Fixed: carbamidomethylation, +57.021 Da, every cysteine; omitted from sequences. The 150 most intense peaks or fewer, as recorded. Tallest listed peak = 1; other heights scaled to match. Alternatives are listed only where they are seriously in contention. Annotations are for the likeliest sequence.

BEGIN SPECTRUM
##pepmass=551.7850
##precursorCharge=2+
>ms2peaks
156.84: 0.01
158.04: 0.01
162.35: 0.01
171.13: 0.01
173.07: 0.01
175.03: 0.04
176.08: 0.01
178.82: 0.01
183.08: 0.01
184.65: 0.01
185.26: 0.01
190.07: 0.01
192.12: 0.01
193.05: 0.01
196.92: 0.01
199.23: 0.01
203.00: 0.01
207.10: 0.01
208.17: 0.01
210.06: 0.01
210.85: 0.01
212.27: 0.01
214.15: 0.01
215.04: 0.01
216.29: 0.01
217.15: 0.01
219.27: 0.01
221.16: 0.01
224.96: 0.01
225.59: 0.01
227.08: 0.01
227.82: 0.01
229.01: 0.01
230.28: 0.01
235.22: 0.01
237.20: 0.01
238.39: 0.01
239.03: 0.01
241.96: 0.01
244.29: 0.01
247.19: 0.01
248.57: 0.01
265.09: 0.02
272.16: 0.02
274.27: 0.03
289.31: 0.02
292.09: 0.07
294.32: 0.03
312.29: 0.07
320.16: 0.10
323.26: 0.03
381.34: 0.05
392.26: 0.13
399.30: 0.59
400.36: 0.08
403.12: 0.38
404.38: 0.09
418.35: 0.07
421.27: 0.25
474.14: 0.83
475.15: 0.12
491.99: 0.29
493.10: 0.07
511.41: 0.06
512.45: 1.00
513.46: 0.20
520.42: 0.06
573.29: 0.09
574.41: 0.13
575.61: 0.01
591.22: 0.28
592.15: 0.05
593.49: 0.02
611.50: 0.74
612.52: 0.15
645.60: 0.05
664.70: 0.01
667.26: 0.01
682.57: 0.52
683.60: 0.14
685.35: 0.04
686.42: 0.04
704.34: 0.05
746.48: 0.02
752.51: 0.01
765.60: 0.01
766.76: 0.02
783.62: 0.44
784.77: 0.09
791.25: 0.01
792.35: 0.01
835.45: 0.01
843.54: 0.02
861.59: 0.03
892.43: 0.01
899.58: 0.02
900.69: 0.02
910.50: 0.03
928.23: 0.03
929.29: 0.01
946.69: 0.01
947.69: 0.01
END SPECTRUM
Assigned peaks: 175.03 -> y1, 292.09 -> a3, 294.32 -> y2-18, 312.29 -> y2, 320.16 -> b3, 381.34 -> y3-18, 392.26 -> y7^2+, 399.30 -> y3, 400.36 -> y3 13C, 403.12 -> b4-18, 421.27 -> b4, 474.14 -> y8^2+, 512.45 -> y4, 513.46 -> y4 13C, 573.29 -> b6-18, 591.22 -> b6, 592.15 -> b6 13C, 593.49 -> y5-18, 611.50 -> y5, 612.52 -> y5 13C, 682.57 -> y6, 683.60 -> y6 13C, 704.34 -> b7, 783.62 -> y7, 784.77 -> y7 13C, 910.50 -> b9-18
Peptide call: (fo)-AGYTAVISHR (0.85) / other (0.15)
Theoretical neutral mass: 1101.5567 Da; Bond coverage: 8 of 9; Protein match: Enolase (eno, P37869); Organism: Bacillus subtilis; Precursor neutral mass: 1101.555 Da

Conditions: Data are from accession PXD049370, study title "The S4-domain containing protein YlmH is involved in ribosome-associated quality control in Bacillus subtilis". Species sampled: Bacillus subtilis subsp. subtilis str. 168. The sample: strain: 168; material: cells; medium: LB; extract: anti-FLAG affinity pull-down, in-gel tryptic digest. The proteins were cleaved with trypsin. Tandem mass spectra were obtained on Q Exactive Plus. Low-resolution MS/MS; allow 0.5 m/z on fragment masses.